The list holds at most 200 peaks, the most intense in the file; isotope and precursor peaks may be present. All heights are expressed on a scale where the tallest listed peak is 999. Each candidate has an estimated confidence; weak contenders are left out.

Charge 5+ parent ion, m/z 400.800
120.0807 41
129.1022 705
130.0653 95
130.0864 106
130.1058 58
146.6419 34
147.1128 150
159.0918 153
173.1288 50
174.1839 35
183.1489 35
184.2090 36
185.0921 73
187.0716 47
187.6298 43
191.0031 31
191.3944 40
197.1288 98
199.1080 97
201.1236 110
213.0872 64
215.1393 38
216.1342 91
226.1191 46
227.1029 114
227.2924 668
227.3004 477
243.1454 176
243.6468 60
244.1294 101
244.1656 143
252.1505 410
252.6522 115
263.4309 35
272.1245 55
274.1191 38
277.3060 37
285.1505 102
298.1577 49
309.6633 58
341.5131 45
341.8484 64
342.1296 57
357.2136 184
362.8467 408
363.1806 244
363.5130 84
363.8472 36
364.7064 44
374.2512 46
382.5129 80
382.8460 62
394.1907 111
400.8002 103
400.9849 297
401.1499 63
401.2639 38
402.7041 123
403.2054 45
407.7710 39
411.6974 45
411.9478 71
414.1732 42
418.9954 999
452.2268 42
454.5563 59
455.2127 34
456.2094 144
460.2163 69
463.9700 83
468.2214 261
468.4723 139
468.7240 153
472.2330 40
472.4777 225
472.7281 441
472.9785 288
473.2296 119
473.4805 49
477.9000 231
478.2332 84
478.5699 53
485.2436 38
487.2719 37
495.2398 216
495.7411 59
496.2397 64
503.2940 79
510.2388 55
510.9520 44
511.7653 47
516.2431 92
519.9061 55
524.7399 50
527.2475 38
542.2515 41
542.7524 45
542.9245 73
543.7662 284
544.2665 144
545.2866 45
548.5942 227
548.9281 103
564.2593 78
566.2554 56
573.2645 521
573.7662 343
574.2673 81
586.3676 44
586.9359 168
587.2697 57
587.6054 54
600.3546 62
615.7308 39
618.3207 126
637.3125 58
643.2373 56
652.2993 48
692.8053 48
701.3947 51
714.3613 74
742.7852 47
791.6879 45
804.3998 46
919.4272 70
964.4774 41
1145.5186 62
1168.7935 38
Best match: IKDPDASKPEDWDERAK
Certainty: confident
Modified residues: none; Molecular formula: C86H134N24O31; Theoretical neutral mass: 1998.9647 Da; Bond coverage: 13 of 16; Protein match: Calreticulin (CALR, P27797); Position in protein: 208-224; Species: Homo sapiens; Order taken from the database: I1-K2, A6-S7, R15-A16
Labelled peaks: 129.1022 y1-18, 130.0864 y1-17, 130.1058 y1-18 iso1, 147.1128 y1, 159.0918 imm(W), 187.6298 y3^2, 201.1236 y2-17, 243.1454 y4-18^2, 243.6468 y4-18^2 iso1, 252.1505 y4^2, 252.6522 y4^2 iso1, 285.1505 b5^2, 309.6633 y5^2, 342.1296 internal PED, 357.2136 b3, 374.2512 y3, 382.5129 y9^3, 382.8460 y9^3 iso1, 394.1907 y6-17^2, 400.8002 precursor^5, 402.7041 y6^2, 403.2054 y6^2 iso1, 456.2094 internal KDPD, 460.2163 y7^2, 477.9000 y12^3, 478.2332 y12^3 iso1, 478.5699 y12^3 iso2, 503.2940 y4, 516.2431 y13^3, 524.7399 y8^2, 548.5942 y14^3, 548.9281 y14^3 iso1, 564.2593 y9-18^2, 573.2645 y9^2, 573.7662 y9^2 iso1, 574.2673 y9^2 iso2, 586.9359 y15^3, 587.2697 y15^3 iso1, 587.6054 y15^3 iso2, 618.3207 y5, 637.3125 y10^2, 643.2373 internal PEDWD, 804.3998 y6, 919.4272 y7, 1145.5186 y9

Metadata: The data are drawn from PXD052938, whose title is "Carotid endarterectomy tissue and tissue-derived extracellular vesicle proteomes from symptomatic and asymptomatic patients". Organism(s): Homo sapiens. The sample was digested using trypsin. How were the spectra acquired? On Orbitrap Exploris 480, using HCD.